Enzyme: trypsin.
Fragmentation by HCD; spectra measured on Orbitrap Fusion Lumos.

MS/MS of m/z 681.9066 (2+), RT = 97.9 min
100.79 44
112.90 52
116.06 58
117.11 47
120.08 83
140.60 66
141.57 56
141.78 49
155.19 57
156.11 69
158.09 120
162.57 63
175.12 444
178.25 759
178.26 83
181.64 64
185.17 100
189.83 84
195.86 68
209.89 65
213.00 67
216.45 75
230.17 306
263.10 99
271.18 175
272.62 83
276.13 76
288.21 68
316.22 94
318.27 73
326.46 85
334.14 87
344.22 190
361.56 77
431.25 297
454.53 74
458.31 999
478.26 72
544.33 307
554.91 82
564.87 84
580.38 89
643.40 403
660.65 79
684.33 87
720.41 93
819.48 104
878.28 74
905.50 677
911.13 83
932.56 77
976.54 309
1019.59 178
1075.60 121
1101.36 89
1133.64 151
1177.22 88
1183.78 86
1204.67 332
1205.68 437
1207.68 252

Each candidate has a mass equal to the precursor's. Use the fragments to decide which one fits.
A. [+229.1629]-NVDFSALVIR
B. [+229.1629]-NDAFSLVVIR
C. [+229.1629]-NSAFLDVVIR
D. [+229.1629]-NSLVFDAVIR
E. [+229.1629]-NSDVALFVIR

D: [+229.1629]-NSLVFDAVIR. The matched b and y ions number 6 for A, 6 for B, 8 for C, 14 for D and 8 for E.

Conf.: almost certain
Fragment matches: immonium F at 120.08; y1-17 at 158.09; y1 at 175.12; tag ion at 230.17; internal-FD at 263.10; y2-17 at 271.18; y2 at 288.21; a1 at 316.22; internal-FDA at 334.14; b1 at 344.22; b2 at 431.25; y4 at 458.31; b3 at 544.33; b4 at 643.40; y6 at 720.41; y7 at 819.48; b6 at 905.50; y8 at 932.56; b7 at 976.54; y9 at 1019.59; b8 at 1075.60